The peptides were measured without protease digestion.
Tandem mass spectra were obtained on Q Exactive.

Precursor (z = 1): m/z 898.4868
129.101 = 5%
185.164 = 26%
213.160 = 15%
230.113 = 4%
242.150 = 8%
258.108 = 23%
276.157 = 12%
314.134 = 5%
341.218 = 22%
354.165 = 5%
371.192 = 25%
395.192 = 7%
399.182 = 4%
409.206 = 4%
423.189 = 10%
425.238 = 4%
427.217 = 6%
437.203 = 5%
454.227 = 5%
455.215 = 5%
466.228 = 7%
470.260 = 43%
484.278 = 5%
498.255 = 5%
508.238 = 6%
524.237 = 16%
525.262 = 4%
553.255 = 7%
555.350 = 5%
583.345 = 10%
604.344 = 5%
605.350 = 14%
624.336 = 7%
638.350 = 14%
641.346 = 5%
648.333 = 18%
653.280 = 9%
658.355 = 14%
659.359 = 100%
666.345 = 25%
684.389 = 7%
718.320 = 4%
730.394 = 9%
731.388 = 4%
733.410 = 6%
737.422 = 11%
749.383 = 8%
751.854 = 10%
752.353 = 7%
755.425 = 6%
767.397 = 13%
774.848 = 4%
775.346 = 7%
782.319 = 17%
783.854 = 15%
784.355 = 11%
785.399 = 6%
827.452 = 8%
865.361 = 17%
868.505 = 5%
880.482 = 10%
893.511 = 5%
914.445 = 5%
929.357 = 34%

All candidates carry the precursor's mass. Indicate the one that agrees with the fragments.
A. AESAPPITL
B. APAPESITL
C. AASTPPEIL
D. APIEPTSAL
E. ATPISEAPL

Candidate B, APAPESITL. The matched b and y ions number 4 for A, 7 for B, 4 for C, 3 for D and 3 for E.

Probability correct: 99%
Fragment annotation: y6 at 659.359, b7 at 666.345, b7-18 at 648.333, a7 at 638.350, b8 at 767.397, p-18 at 880.482, y7 at 730.394, y8 at 827.452, b8-18 at 749.383, internal PAPE at 395.192, b5 at 466.228, b6 at 553.255, internal PESI at 427.217, y6-18 at 641.346, internal PES at 314.134, a6 at 525.262